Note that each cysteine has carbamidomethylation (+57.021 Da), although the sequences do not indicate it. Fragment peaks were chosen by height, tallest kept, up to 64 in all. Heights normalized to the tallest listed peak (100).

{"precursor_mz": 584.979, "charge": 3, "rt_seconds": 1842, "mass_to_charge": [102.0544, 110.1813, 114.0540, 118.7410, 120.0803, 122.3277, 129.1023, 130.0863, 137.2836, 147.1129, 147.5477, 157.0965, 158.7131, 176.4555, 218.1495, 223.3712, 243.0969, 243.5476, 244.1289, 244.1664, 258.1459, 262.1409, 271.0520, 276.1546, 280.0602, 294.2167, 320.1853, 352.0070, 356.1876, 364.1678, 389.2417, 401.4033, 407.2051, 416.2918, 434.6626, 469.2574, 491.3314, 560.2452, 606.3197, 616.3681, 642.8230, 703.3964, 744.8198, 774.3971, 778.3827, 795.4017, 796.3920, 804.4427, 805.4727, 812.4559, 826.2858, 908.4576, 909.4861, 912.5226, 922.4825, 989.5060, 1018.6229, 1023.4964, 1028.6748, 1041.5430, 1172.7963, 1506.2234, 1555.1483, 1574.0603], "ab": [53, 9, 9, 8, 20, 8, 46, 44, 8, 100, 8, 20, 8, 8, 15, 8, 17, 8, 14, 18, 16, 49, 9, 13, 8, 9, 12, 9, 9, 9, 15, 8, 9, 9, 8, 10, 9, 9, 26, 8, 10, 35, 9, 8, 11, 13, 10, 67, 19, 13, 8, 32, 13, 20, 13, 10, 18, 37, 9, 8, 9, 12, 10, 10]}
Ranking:
  [Acetyl]-AAQRHETLTSLNLEK (99%)
Chemical formula: C74H125N23O26
Monoisotopic mass: 1751.9166 Da
Backbone bonds with an ion: 9 of 14
Stretches of unproven order: A2-R4, E6-L8, L11-N12
Assigned peaks:
102.05	imm E
114.05	b1
129.10	y1-H2O
130.09	y1-NH3
147.11	y1
157.10	a2
258.15	y2-H2O
276.15	y2
389.24	y3
469.26	b4
606.32	b5
616.37	y5
703.40	y6
795.40	b14-NH3++
804.44	y7

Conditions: Origin (species): Homo sapiens. Digestion enzyme: trypsin. Tandem mass spectra were obtained by HCD.